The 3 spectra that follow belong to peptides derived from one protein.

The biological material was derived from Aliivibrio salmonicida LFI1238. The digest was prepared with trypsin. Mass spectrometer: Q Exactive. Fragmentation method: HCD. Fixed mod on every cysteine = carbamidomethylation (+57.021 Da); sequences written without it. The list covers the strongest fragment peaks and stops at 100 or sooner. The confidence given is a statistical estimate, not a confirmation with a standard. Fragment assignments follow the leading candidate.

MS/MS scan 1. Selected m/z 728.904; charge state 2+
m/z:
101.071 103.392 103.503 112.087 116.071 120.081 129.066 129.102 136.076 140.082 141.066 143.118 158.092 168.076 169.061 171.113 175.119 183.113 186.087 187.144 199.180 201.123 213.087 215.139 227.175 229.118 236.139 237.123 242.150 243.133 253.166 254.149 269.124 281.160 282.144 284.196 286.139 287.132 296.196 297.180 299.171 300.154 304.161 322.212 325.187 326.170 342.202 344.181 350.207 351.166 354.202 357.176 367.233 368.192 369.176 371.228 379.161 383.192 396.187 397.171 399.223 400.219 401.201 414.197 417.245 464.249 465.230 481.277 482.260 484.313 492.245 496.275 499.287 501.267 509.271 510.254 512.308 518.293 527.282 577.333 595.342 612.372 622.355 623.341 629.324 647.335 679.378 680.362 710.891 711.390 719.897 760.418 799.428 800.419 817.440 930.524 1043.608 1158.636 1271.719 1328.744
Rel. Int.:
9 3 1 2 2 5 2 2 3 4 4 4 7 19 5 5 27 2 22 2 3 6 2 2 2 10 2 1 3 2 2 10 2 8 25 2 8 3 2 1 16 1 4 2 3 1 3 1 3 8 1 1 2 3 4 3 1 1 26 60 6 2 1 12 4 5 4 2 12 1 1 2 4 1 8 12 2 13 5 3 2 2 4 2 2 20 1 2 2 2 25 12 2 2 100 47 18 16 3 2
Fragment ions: y7 at 817.440 | b4-NH3 at 397.171 | y8 at 930.524 | y1 at 175.119 | b4-H2O at 396.187 | b3-NH3 at 282.144 | precursor-H2O++ at 719.897 | b2 at 186.087 | y5 at 647.335 | b2-H2O at 168.076 | y9 at 1043.608 | b3 at 299.171 | y10 at 1158.636 | y4 at 518.293 | b5-NH3 at 510.254 | y6 at 760.418 | b4 at 414.197 | internal-LD at 229.118 | a1 at 101.071 | b3-H2O at 281.160 | internal-GLD at 286.139 | b5-H2O at 509.271 | a2 at 158.092 | internal-LD-CO at 201.123 | internal-GLDL at 399.223 | b2-NH3 at 169.061 | b5 at 527.282 | internal-GL at 171.113 | internal-GL-CO at 143.118 | y2 at 304.161 | b6-H2O at 622.355 | y3 at 417.245 | a5 at 499.287 | internal-LL-CO at 199.180 | y11 at 1271.719 | internal-LDL at 342.202 | y2-NH3 at 287.132 | y3-NH3 at 400.219 | internal-TL at 215.139 | b7-NH3 at 680.362 | internal-IE at 243.133 | y7-NH3 at 800.419 | y5-H2O at 629.324 | b6-NH3 at 623.341 | internal-LL at 227.175 | R-NH3 immonium at 112.087 | y12 at 1328.744 | internal-LLG at 284.196 | y7-H2O at 799.428 | internal-TL-CO at 187.144 | internal-GIE at 300.154 | internal-IET at 344.181 | b7-H2O at 679.378 | internal-IET-H2O at 326.170 | internal-GIET at 401.201 | y4-NH3 at 501.267
Likeliest peptide: QGLDLLGIETLER
Chance of being right: 99%
Not ruled out: none close

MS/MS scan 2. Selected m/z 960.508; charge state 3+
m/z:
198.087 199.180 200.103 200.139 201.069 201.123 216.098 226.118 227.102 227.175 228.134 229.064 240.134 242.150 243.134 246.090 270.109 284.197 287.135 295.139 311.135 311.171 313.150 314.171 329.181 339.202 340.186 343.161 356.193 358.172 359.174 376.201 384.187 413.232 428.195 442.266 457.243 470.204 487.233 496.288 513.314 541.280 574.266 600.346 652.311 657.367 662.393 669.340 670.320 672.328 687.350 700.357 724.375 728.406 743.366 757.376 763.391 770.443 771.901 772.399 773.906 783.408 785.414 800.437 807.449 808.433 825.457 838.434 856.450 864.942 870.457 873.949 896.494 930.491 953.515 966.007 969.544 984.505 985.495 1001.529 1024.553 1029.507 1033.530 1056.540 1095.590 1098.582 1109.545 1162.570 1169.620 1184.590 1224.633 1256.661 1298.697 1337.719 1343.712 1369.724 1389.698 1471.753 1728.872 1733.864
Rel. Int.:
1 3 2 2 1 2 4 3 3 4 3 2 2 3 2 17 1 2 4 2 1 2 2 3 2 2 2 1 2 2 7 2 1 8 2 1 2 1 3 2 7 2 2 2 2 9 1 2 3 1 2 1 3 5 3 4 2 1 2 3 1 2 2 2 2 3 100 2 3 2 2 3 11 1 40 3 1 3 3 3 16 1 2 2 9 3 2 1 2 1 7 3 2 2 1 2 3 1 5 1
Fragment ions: y9 at 825.457 | y11 at 953.515 | b2 at 246.090 | y12 at 1024.553 | y10 at 896.494 | y13 at 1095.590 | y7 at 657.367 | y9++ at 413.232 | b3 at 359.174 | y14 at 1224.633 | y5 at 513.314 | y8 at 728.406 | internal-QS at 216.098 | internal-SQA at 287.135 | internal-LI at 227.175 | b4 at 487.233 | internal-LI-CO at 199.180 | b11 at 1256.661 | internal-ALE at 314.171 | internal-GAP at 226.118 | y9-NH3 at 808.433 | internal-NI at 228.134 | b14++ isotope at 772.399 | internal-IQ at 242.150 | b6-NH3 at 670.320 | y6 at 600.346 | b7-NH3 at 783.408 | y8-NH3++ at 356.193 | internal-PAGS at 313.150 | internal-LE at 243.134 | y9-H2O at 807.449 | y5-NH3 at 496.288 | internal-IQS at 329.181 | y15 at 1337.719 | b7 at 800.437 | internal-IQS-H2O at 311.171 | b14++ at 771.901 | internal-NI-CO at 200.139 | internal-PAAV at 339.202 | internal-SL at 201.123 | b6 at 687.350 | b6-H2O at 669.340 | internal-APA at 240.134 | internal-QA at 200.103 | b2-NH3 at 229.064 | b5 at 574.266 | b14-NH3++ at 763.391 | internal-NDKV at 457.243 | internal-NDK at 358.172 | internal-IND at 343.161 | b13 at 1471.753 | internal-QS-H2O at 198.087 | internal-IQSL at 442.266 | b9 at 1029.507 | b4-NH3 at 470.204
Likeliest peptide: MNIQSLINDKVSQALEAAGAPAGSPAAVR
Chance of being right: 99%
Not ruled out: none close
Looks chimeric with: GLIVNAGHGLTYHNVEAIAALPEIYELNIGHSIMGR, charge 4, m/z 961.51; its peaks: b3 at 284.197 | y6 at 700.357 | y7 at 757.376 | y8 at 870.457 | y9 at 984.505 | y12 at 1389.698 | y15 at 1728.872

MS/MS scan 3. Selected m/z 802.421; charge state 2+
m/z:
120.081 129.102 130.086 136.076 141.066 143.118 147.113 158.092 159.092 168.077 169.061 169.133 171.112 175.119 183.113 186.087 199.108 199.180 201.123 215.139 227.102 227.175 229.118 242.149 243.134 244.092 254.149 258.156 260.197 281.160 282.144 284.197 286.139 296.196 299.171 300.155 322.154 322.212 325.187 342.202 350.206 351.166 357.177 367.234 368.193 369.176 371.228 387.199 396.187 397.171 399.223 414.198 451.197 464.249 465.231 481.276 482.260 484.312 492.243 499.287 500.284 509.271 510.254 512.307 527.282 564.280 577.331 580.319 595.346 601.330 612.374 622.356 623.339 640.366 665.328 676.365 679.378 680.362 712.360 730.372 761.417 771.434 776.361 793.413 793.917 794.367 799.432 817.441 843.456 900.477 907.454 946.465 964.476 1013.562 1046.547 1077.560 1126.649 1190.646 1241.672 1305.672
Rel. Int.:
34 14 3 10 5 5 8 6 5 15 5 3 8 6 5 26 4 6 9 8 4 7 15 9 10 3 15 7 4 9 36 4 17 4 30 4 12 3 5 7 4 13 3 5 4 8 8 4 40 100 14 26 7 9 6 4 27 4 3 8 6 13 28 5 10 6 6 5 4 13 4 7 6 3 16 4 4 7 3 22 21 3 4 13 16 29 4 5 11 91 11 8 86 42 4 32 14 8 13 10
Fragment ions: b4-NH3 at 397.171 | y8-CH4SO at 900.477 | y8 at 964.476 | y9-CH4SO at 1013.562 | b4-H2O at 396.187 | b3-NH3 at 282.144 | y9 at 1077.560 | b3 at 299.171 | y6 at 794.367 | b5-NH3 at 510.254 | b4 at 414.198 | b2 at 186.087 | y6-CH4SO at 730.372 | internal-GLD at 286.139 | precursor-H2O++ isotope at 793.917 | y5 at 665.328 | b2-H2O at 168.077 | internal-LD at 229.118 | y10-CH4SO at 1126.649 | internal-GLDL at 399.223 | b5-H2O at 509.271 | y5-CH4SO at 601.330 | y11-CH4SO at 1241.672 | precursor-H2O++ at 793.413 | y2 at 322.154 | y7 at 907.454 | y7-CH4SO at 843.456 | b5 at 527.282 | y11 at 1305.672 | internal-IE at 243.134 | internal-LD-CO at 201.123 | b3-H2O at 281.160 | y8-H2O at 946.465 | a5 at 499.287 | internal-TL at 215.139 | y10 at 1190.646 | internal-GL at 171.112 | internal-LL at 227.175 | y3 at 451.197 | y2-CH4SO at 258.156 | b7-NH3 at 680.362 | internal-LDL at 342.202 | b6-H2O at 622.356 | internal-LL-CO at 199.180 | b6-NH3 at 623.339 | y4 at 564.280 | a2 at 158.092 | y4-CH4SO at 500.284 | b2-NH3 at 169.061 | internal-GL-CO at 143.118 | b7-H2O at 679.378 | internal-GIE at 300.155 | y6-H2O at 776.361 | y3-CH4SO at 387.199 | a6 at 612.374 | internal-LLG at 284.197 | b6 at 640.366
Likeliest peptide: QGLDLLGIETLERM(ox)
Chance of being right: 99%
Not ruled out: none close

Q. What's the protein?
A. Arginine--tRNA ligase (argS, B6EI57).

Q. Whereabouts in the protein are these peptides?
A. MNIQSLINDKVSQALEAAGAPAGSPAAVR (1-29), QGLDLLGIETLER (564-576), QGLDLLGIETLERM (564-577).

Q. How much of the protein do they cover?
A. Sequence coverage is 7% (43 of 577 residues).